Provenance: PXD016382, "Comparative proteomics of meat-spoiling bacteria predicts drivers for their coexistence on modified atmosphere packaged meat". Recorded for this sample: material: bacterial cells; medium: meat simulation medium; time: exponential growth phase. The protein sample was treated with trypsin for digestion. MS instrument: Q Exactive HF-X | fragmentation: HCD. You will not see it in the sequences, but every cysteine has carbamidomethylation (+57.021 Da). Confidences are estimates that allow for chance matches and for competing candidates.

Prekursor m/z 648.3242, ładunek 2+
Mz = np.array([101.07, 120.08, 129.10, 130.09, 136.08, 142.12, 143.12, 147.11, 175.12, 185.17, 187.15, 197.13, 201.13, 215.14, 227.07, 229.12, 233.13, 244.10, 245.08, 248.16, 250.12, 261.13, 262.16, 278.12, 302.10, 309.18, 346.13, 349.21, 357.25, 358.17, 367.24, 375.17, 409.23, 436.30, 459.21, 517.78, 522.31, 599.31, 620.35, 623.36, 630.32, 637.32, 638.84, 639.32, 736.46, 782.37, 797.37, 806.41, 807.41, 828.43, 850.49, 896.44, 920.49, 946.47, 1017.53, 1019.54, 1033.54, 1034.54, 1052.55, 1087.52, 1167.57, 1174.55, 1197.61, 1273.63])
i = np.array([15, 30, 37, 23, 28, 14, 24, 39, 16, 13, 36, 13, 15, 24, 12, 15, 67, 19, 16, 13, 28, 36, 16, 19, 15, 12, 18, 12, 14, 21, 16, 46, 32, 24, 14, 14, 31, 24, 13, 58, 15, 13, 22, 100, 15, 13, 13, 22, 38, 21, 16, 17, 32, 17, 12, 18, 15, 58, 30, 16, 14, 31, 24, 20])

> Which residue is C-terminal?
Arginine (R).

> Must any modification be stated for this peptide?
The answer is no.

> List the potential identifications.
QDSDNLTLFSR
Assignment confidence: 99%

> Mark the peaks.
101.07 → a(1)+
120.08 → immonium F
175.12 → y(1)+
227.07 → b(2)-NH3+
244.10 → b(2)+
262.16 → y(2)+
409.23 → y(3)+
517.78 → y(9)-H2O++
522.31 → y(4)+
623.36 → y(5)+
639.32 → p-H2O++
850.49 → y(7)+
1034.54 → y(9)-H2O+
1052.55 → y(9)+
1167.57 → y(10)+

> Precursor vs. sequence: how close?
Compared with the calculated m/z (648.3149), the error amounts to +14.3 ppm.

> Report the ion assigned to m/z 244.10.
m/z: 244.10 | Ion: b(2)+ | Description: the first 2 residues (QD), charge 1+

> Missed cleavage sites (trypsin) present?
It has none.

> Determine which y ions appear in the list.
y1, y2, y3, y4, y5, y7, y9 and y10.